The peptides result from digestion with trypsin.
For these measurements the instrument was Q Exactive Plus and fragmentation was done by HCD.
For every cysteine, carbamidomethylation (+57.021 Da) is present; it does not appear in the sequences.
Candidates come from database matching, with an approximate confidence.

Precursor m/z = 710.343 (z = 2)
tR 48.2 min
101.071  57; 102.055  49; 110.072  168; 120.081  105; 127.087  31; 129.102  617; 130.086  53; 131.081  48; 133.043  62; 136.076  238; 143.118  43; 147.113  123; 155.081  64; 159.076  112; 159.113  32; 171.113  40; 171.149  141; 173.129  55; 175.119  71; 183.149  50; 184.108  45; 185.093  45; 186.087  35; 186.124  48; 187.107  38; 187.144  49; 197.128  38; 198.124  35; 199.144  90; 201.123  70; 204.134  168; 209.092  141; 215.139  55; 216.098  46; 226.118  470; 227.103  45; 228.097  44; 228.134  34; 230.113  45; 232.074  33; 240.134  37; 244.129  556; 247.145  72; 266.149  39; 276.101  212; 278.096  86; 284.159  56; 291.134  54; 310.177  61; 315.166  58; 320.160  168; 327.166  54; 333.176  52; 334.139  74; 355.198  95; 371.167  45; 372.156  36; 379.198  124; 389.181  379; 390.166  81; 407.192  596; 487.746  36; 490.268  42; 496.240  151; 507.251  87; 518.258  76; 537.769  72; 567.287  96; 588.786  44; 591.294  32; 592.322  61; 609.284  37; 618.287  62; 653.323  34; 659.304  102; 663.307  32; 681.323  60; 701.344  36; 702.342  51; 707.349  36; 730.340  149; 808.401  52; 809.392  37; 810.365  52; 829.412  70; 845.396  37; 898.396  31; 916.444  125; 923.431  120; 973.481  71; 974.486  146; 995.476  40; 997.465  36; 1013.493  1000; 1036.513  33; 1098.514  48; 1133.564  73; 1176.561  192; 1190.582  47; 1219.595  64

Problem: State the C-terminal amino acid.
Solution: K, lysine.

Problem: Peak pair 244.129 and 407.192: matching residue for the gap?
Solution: Peak-to-peak difference 163.063; matches tyrosine (Y), residue mass 163.063.

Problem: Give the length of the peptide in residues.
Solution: The peptide is 12 residues long.

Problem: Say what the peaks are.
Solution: imm. E 102.055; y1-H2O 129.102; y1-NH3 130.086; imm. Y 136.076; internal VA-CO 143.118; y1 147.113; internal VA 171.113; internal PS 185.093; y2-H2O 186.124; y2-NH3 187.107; y2 204.134; b2-H2O 226.118; b2-NH3 227.103; b2 244.129; internal PSV-H2O 266.149; internal PSV 284.159; y3-H2O 315.166; y3 333.176; internal PSVA 355.198; a3 379.198; b3-H2O 389.181; b3-NH3 390.166; b3 407.192; y4 496.240; y9^2+ 507.251; internal PSVAY 518.258; y10^2+ 588.786; y5 659.304; internal PSVAYY 681.323; p-H2O^2+ 701.344; y6 730.340; y7 829.412; y8 916.444; y9-H2O 995.476; y9 1013.493; y10 1176.561

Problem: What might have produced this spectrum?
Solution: DKYPSVAYYEGK (prob. 98%)

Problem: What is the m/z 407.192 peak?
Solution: The signal at m/z 407.192 corresponds to b3, namely the first 3 residues (DKY), charge 1+.

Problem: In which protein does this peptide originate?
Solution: NADP-specific glutamate dehydrogenase (P28724, Giardia intestinalis), residues 295 to 306 (not unique: other genes encoding it, 6).

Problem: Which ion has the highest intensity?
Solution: The ion at m/z 1013.493 is y9, corresponding to the last 9 residues (PSVAYYEGK), charge 1+.

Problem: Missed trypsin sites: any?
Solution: The peptide has 1, after K2.